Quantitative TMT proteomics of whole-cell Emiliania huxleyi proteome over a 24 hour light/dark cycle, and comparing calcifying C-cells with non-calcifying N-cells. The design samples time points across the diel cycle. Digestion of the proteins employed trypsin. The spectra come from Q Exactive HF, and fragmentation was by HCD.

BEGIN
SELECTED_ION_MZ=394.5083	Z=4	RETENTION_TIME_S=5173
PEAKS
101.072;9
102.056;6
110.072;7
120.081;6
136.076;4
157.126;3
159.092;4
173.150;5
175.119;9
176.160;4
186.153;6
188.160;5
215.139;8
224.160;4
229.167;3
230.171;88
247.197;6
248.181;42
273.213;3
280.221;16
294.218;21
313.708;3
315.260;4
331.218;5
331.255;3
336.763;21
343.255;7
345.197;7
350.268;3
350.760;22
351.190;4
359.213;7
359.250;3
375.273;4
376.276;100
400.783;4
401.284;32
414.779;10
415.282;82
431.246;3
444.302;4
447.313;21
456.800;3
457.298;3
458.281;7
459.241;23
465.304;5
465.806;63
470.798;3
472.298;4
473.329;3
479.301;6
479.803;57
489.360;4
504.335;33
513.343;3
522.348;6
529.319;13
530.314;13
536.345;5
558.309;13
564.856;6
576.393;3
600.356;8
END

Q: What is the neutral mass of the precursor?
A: 1574.004 Da, which is the difference m/z − 1.00728 multiplied by 4.

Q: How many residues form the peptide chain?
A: 8 residues in total.

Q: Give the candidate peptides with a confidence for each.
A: [TMT6plex]-K[TMT6plex]LEELGAK[TMT6plex] [0.99]

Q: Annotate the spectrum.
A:
376.276,y1
230.171,whole tag
415.282,b3++
479.803,b4++
504.335,y3
350.760,b2++
294.218,b1++
447.313,y2
102.056,E immonium
564.856,b6++
536.345,b5++
224.160,y2++
470.798,b4-H2O++
359.250,y1-NH3

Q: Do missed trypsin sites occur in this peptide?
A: The number of missed sites is 1: after K1.

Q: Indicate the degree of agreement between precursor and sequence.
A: Referenced to the computed m/z of 394.5076, the error is +1.8 ppm.

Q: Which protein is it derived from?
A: Uncharacterized protein (EMIHUDRAFT_415031, R1DMT6), residues 154 to 161; the same sequence is also encoded elsewhere (other genes: 1).

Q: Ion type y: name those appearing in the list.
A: y1, y2 and y3.